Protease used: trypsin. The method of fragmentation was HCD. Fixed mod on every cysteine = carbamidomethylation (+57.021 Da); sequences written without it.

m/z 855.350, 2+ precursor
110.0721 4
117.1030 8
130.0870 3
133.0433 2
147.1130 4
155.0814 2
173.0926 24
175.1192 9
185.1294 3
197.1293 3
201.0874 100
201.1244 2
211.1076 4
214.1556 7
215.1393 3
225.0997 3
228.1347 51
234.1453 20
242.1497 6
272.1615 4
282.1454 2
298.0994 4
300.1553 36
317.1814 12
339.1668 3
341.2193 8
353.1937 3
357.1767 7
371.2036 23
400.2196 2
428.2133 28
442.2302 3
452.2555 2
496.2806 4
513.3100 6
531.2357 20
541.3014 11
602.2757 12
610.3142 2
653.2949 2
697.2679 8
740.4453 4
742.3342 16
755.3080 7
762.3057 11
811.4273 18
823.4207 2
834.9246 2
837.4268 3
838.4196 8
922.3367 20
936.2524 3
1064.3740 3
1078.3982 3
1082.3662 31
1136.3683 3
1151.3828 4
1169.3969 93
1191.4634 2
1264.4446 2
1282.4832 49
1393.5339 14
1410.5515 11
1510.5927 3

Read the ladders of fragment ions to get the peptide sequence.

The precursor ion at m/z 855.350 carries charge 2+, so its neutral mass is 1708.685 Da.

y ions read from the C-terminal end; the starting point is water plus a proton (19.018):
y1 147.1130: +128.0952 = K
y2 234.1453: +87.0323 = S
y3 371.2036: +137.0583 = H
y4 531.2357: +160.0321 = C(+57.02)
y5 602.2757: +71.0400 = A
y6 762.3057: +160.0300 = C(+57.02)
y7 922.3367: +160.0310 = C(+57.02)
y8 1082.3662: +160.0295 = C(+57.02)
y9 1169.3969: +87.0307 = S
y10 1282.4832: +113.0863 = L/I
y11 1410.5515: +128.0683 = Q
From the last y ion to the whole peptide (MH+): 299.14 = a gap, left open

The b ions, taken from the N-terminus, build up from a proton (1.007):
b2 201.0874: +200.0801 = maybe A + E; order not shown
b3 300.1553: +99.0679 = V
b4 428.2133: +128.0580 = Q
b5 541.3014: +113.0881 = L/I

Combined: [gap 200.0801]VQLSCCCACHSK. These steps give only the mass of each gap. Mass does not tell L from I, so L stands for either.

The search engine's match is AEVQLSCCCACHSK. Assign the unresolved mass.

200.0801 Da is AE, whose residues add up to 200.080.
Whole peptide: calculated 1708.679 Da, measured 1708.685.

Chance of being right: 99%
Peak labels: b2 at 201.0874; y9 at 1169.3969; VQ internal at 228.1347; y10 at 1282.4832; b3 at 300.1553; y8 at 1082.3662; b4 at 428.2133; a2 at 173.0926; y3 at 371.2036; y4 at 531.2357; y2 at 234.1453; y7 at 922.3367; y5 at 602.2757; y11 at 1410.5515; b5 at 541.3014; y6 at 762.3057; VQL internal at 341.2193; y11-NH3 2+ at 697.2679; QL-CO internal at 214.1556; y12 2+ at 755.3080; EVQ internal at 357.1767; QL internal at 242.1497; a3 at 272.1615; imm. H at 110.0721; y1 at 147.1130; y9-H2O at 1151.3828; CH internal at 298.0994; y3-H2O at 353.1937; HS internal at 225.0997; EVQ-H2O internal at 339.1668; y1-NH3 at 130.0870; imm. C(cam) at 133.0433; a4 at 400.2196; LS internal at 201.1244; b3-H2O at 282.1454; b6-H2O at 610.3142